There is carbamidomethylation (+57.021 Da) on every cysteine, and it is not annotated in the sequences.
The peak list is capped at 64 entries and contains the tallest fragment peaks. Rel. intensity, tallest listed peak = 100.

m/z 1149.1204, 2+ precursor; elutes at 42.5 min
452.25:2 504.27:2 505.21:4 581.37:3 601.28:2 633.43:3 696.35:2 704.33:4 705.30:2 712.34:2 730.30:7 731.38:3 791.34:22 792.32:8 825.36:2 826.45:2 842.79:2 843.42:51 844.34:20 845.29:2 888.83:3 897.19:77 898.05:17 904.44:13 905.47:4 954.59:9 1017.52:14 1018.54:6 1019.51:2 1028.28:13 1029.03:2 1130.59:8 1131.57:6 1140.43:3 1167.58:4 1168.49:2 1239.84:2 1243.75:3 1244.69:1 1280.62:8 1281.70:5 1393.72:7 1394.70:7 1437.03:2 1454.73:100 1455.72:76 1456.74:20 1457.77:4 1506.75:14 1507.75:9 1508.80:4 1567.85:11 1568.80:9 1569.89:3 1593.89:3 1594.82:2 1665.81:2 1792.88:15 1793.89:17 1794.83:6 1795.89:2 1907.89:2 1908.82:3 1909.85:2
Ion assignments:
y4 504.27
y5 633.43
y6 704.33
y7 791.34
y8 904.44
y9 1017.52
y10 1130.59
y11 1243.75
y13 1454.73
y14 1567.85
y16 1792.88
y16^2+ 897.19
y17^2+ 954.59
y18^2+ 1028.28
b4 505.21
b6 730.30
b7 843.42
b10 1167.58
b11 1280.62
b12 1393.72
b13 1506.75
b14 1593.89
b17 1908.82
b6-18 712.34
b7-18 825.36
b7-17 826.45
y6 isotope 705.30
b6 isotope 731.38
y7 isotope 792.32
b7 isotope 844.34
y8 isotope 905.47
y9 isotope 1018.54
y10 isotope 1131.57
b10 isotope 1168.49
y11 isotope 1244.69
b11 isotope 1281.70
b12 isotope 1394.70
y13 isotope 1455.72
b13 isotope 1507.75
y14 isotope 1568.80
b14 isotope 1594.82
b17 isotope 1909.85
Candidate: IEFDPQLPNLLLLSAEDLEK
Est. probability: 0.99
Formula: C105H169N23O34; Calculated monoisotopic mass: 2296.2202 Da; Share of listed intensity explained: 84%; Cleavages seen: 14 of 19; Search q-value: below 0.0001; Protein match: Toll/interleukin-1 receptor domain-containing protein (B2M23_09290, A0AAC9W2I4); Residues: 188-207; Order not fixed by the main ion series: I1-E2, P5-Q6, P8-N9, L18-K20

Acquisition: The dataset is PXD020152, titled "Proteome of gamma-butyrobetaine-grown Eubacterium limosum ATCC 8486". The analysed material came from Eubacterium limosum. Sample details: strain: ATCC 8486; genome: CP019962.1; material: cells; treatment: gamma-butyrobetaine as growth substrate; dose: 50 mM; medium: defined anaerobic low salt medium. The proteins had been digested by trypsin. Analysis was carried out on Orbitrap Fusion. The fragment scans are low resolution (about ±0.5 m/z).